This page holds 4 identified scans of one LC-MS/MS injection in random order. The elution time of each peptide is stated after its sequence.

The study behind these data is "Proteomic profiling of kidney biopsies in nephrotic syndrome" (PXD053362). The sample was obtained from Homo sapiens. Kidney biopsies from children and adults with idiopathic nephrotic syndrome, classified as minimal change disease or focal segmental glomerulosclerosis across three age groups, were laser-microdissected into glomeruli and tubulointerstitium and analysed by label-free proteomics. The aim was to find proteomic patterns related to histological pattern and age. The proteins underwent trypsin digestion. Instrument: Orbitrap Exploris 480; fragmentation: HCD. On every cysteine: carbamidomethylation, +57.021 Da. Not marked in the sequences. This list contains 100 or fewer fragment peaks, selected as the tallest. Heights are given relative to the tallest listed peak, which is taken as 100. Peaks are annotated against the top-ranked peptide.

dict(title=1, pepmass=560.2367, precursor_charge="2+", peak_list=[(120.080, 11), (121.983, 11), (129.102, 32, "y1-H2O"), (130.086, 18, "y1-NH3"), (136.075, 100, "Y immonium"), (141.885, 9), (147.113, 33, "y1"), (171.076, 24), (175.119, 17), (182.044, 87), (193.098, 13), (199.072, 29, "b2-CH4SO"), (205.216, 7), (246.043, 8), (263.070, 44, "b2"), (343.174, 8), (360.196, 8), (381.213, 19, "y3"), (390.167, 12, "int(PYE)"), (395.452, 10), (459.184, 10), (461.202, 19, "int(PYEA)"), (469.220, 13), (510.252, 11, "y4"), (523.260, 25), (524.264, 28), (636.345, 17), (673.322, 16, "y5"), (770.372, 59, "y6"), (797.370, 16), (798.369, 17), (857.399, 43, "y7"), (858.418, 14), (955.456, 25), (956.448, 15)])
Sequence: DM(ox)SPYEAYK
Conf.: 0.99
Recorded at 34.6 min

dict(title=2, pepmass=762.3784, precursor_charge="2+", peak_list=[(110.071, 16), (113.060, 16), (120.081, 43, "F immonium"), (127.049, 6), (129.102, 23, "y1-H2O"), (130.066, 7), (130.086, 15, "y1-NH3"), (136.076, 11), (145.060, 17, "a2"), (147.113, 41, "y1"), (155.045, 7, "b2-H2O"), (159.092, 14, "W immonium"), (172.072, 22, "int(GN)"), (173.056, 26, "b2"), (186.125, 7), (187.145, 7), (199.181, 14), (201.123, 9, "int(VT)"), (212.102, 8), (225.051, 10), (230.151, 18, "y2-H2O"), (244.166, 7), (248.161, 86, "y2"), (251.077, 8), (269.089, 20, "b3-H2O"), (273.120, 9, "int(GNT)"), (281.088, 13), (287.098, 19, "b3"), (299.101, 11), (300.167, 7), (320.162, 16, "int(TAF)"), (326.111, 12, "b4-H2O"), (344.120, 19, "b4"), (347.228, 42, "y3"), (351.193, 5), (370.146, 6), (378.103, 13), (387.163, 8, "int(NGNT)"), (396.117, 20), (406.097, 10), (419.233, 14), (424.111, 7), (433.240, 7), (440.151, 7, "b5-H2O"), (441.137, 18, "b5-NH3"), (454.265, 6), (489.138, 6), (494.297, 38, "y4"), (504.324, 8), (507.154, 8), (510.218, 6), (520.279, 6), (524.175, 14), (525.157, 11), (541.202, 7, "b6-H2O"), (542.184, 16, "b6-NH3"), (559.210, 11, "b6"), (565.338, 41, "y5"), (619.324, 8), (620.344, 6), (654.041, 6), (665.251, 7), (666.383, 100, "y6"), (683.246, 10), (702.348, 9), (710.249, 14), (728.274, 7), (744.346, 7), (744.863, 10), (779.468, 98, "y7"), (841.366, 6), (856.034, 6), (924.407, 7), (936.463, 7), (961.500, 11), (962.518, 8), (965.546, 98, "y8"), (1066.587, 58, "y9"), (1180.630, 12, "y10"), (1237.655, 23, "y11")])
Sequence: DGNGNTWLTAFVTK
Conf.: 0.99
Recorded at 74.9 min

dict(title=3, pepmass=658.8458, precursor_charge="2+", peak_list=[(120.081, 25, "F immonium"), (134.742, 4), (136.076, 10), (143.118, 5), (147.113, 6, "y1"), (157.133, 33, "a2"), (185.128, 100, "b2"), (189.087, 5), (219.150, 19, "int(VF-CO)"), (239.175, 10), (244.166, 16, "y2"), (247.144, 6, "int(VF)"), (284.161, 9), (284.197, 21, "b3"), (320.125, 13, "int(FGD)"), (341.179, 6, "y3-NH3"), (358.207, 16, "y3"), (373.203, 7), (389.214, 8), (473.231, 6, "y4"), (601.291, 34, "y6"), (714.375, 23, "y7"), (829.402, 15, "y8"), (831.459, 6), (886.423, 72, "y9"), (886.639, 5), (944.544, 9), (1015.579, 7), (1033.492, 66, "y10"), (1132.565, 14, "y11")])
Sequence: LAVFGDLGADNPK
Conf.: 0.99
Probable co-eluting peptide: TSIAIDTIINQK (2+, m/z 658.87): 189.087 is b2, 389.214 is y3, 831.459 is y7, 944.544 is y8, 1015.579 is y9
Recorded at 62.5 min

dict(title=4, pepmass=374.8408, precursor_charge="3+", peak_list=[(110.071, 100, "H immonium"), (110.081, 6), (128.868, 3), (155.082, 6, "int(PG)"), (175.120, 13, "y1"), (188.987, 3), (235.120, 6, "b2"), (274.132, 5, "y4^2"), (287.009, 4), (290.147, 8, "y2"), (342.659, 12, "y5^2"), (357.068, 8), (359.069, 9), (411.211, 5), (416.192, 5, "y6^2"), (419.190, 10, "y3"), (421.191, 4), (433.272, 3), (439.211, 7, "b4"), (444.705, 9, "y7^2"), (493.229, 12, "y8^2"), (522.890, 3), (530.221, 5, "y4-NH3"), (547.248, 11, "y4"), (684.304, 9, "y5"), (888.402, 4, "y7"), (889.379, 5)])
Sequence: HPGFHQEDR
Conf.: 0.99
Recorded at 23.2 min